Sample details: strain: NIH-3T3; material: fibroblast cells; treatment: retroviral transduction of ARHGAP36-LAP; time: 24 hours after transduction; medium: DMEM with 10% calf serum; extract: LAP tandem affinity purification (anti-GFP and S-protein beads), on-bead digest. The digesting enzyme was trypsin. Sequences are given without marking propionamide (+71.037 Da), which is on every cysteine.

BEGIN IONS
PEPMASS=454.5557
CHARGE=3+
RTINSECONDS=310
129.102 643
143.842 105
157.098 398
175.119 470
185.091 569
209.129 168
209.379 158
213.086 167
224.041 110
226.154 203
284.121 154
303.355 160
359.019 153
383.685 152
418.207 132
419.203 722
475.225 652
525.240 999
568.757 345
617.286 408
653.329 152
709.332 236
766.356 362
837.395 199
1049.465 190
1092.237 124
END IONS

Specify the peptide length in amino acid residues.
The peptide is 13 residues long.

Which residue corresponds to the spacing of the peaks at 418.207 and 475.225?
The distance between the peaks is 57.018, which fits the residue mass of glycine (G), 57.021.

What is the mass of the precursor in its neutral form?
The expression (m/z − 1.00728) × 3 evaluates to 1360.645 Da.

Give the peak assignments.
525.240 y10++ | 419.203 y8++ | 475.225 y4+ | 185.091 PS internal | 175.119 y1+ | 617.286 y12++ | 157.098 b3++ | 766.356 y7+ | 568.757 y11++ | 709.332 y6+ | 226.154 b2+ | 837.395 y8+ | 1049.465 y10+ | 209.129 b2-NH3+ | 213.086 PD internal | 653.329 b7+ | 383.685 y7++ | 418.207 y3+

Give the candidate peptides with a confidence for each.
KPSPDAGPHGQDR, 99%

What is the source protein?
Reticulocalbin-3 (Rcn3, Q8BH97), residues 21 to 33.